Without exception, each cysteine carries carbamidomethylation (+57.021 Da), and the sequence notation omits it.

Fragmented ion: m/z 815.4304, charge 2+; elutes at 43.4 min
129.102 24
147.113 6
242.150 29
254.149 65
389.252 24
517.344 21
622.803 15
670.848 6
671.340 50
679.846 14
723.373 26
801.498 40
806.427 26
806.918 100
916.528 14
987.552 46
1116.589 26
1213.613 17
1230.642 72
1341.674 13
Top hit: ASIQNEADNGLKNKK, high, 99%
Formula: C67H116N22O25
Mass error: -1.2 ppm
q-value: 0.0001
Source protein: Peptidyl-prolyl cis-trans isomerase (ppiB, Q88IU6)
Residues: 68-82
Explained peaks: y1 147.113; y3 389.252; y4 517.344; y7 801.498; y8 916.528; y9 987.552; y10 1116.589; y11 1230.642; y12^2 679.846; y1-H2O 129.102; y11-NH3 1213.613; y12-NH3 1341.674; y12-H2O^2 670.848; y12-NH3^2 671.340; b3-H2O 254.149; p-H2O^2 806.427; p-NH3^2 806.918; internal IQ 242.150

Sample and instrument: The sample was obtained from Pseudomonas putida KT2440. Conditions of this sample: strain: PaW85 (KT2440 isogenic); material: whole cells; genotype: rluA deletion; medium: M9 glucose + casamino acids; time: mid-log phase. The digestion used trypsin. Instrument used: LTQ Orbitrap XL.